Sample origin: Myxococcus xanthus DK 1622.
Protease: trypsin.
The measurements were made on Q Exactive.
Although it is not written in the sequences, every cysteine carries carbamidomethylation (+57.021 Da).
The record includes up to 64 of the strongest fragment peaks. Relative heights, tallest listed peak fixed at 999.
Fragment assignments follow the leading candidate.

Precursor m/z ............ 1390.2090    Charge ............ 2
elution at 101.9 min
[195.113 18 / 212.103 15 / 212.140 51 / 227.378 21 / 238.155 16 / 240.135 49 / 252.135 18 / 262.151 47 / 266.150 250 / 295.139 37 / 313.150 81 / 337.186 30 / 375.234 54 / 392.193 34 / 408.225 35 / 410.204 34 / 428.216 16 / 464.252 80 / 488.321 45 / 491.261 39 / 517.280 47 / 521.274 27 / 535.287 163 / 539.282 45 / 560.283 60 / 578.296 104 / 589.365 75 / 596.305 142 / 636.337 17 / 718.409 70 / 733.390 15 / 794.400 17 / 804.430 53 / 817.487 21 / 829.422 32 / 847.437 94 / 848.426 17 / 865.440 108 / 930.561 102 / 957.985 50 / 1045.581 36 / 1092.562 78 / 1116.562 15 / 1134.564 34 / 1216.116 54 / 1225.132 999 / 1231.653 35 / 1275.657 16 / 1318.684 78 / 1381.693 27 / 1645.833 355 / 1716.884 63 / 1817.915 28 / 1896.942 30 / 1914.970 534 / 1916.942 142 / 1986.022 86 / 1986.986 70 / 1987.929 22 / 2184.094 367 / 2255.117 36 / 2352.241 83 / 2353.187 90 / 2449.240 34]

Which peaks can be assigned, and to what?
internal PP 195.113, b3-H2O 212.103, y2 262.151, internal PPA 266.150, b4-H2O 313.150, y3 375.234, b5-H2O 410.204, b5 428.216, internal PPAPT 464.252, y4 488.321, internal PPAPTA 535.287, internal PTAPTA 539.282, b7-H2O 578.296, y5 589.365, b7 596.305, y6 718.409, b9 794.400, y7 817.487, b10-H2O 847.437, b10 865.440, y8 930.561, y18++ 957.985, y9 1045.581, y21++ 1092.562, b13-H2O 1116.562, b13 1134.564, y24-H2O++ 1216.116, y24++ 1225.132, b14 1231.653, y25++ 1275.657, y12 1318.684, p-NH3++ 1381.693, y15 1645.833, y16 1716.884, y17 1817.915, y18-H2O 1896.942, y18 1914.970, y19 1986.022, y21 2184.094, y22 2255.117, y24 2449.240

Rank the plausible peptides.
AASTPPAPTAPTAPTESGEDLVETLLSR
Posterior probability: 0.99

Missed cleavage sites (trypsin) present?
No.